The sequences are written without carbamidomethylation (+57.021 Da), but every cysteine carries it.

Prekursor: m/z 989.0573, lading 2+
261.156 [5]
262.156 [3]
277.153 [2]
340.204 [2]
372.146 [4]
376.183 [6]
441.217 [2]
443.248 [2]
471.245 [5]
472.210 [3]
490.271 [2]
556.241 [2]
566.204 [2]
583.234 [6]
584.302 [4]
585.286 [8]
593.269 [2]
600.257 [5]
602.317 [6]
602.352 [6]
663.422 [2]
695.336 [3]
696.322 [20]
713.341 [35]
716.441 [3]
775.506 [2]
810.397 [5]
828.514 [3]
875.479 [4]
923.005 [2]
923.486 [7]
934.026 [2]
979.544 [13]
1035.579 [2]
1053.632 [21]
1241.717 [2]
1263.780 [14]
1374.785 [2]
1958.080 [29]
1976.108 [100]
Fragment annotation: 261.156 [y3]; 376.183 [y4]; 602.352 [y6]; 828.514 [y8]; 1053.632 [y10]; 1263.780 [y12]; 875.479 [y16++]; 471.245 [b4]; 585.286 [b5]; 713.341 [b6]; 810.397 [b7]; 923.486 [b8]; 1374.785 [b12]; 923.005 [y17-H2O++]; 695.336 [b6-H2O]; 696.322 [b6-NH3]; 443.248 [a4]; 979.544 [precursor-H2O++]; 1976.108 [precursor]
Matches:
1. LLDENQPLPQLIIIDGGK isolated at M+1	90%
PTMs: none
Molecular formula: C89H150N22O28
Monoisotopic mass: 1975.0990 Da
Matched intensity: 75%
Order not fixed by the main ion series: D3-E4, P9-Q10, G16-K18

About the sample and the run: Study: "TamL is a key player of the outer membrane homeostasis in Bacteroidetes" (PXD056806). Taxon: Flavobacterium johnsoniae. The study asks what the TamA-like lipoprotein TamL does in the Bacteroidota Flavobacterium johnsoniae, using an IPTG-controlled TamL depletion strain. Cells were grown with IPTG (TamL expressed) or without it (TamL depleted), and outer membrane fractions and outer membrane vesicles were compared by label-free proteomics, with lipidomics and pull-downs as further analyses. The sample: medium: CYE medium. Proteins were cut into peptides with trypsin. Note that the instrument was timsTOF Pro.